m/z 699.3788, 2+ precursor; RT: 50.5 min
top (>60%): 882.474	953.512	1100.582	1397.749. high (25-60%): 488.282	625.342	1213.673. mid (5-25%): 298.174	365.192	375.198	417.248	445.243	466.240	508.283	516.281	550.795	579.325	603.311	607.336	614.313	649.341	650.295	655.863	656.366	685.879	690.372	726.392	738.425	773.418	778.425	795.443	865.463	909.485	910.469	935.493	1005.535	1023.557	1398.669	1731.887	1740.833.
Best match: SPLFASGLHLGGNK (firm, 99%)
Mods: none
Intensity explained: 83%
Cleavages seen: 10 of 13
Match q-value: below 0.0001
Source protein: Profilin (PROF1, C1BHQ1)
Measured neutral mass: 1396.743 Da
Ion assignments:
m/z 375.198: y4
m/z 488.282: y5
m/z 625.342: y6
m/z 738.425: y7
m/z 795.443: y8
m/z 882.474: y9
m/z 953.512: y10
m/z 1100.582: y11
m/z 550.795: y11 2+
m/z 1213.673: y12
m/z 607.336: y12 2+
m/z 655.863: y13 2+
m/z 298.174: b3
m/z 445.243: b4
m/z 516.281: b5
m/z 603.311: b6
m/z 773.418: b8
m/z 910.469: b9
m/z 1023.557: b10
m/z 778.425: y8-NH3
m/z 935.493: y10-H2O
m/z 417.248: a4
m/z 690.372: prec-H2O 2+
m/z 1397.749: prec
m/z 365.192: internal-HLGG
m/z 656.366: y13 2+ M+1

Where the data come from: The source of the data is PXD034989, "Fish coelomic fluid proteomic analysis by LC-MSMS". Cleaved with trypsin. Measurements were performed with timsTOF Pro as the instrument.